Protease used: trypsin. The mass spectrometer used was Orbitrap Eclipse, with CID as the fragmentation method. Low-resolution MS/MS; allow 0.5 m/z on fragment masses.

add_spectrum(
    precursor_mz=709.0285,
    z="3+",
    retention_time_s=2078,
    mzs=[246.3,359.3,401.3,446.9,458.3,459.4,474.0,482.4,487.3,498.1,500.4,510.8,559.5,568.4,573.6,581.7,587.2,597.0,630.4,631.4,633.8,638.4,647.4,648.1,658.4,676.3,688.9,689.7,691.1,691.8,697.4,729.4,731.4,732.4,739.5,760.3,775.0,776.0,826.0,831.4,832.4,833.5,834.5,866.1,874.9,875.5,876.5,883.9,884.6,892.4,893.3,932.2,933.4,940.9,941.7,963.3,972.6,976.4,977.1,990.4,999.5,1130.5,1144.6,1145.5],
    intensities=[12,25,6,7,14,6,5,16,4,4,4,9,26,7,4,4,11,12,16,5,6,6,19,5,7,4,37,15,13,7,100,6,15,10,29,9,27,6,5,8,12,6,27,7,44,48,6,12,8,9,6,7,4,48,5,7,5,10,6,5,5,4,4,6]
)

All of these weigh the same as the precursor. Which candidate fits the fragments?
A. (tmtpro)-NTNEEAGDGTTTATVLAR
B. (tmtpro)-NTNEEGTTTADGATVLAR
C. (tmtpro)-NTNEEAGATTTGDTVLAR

The answer is A. Matched b and y ions per candidate: 12 for A, 8 for B and 10 for C.

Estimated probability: 99%
Marked peaks: 246.3 y2 +AR, 359.3 y3 +L, 458.3 y4 +V, 630.4 y6 +AT, 731.4 y7 +T, 832.4 y8 +T, 892.4 b5, 482.4 b6^2 +A, 510.8 b7^2 +G, 597.0 b9^2 +DG, 647.4 b10^2 +T, 697.4 b11^2 +T, 834.5 b14^2 +TAT, 883.9 b15^2 +V, 940.9 b16^2 +L, 976.4 b17^2 +A, 972.6 y10-H2O, 1144.6 y12-H2O, 638.4 b10-H2O^2, 688.9 b11-H2O^2, 739.5 b12-H2O^2, 775.0 b13-H2O^2, 874.9 b15-H2O^2, 631.4 y6+i, 833.5 y8+i, 893.3 b5+i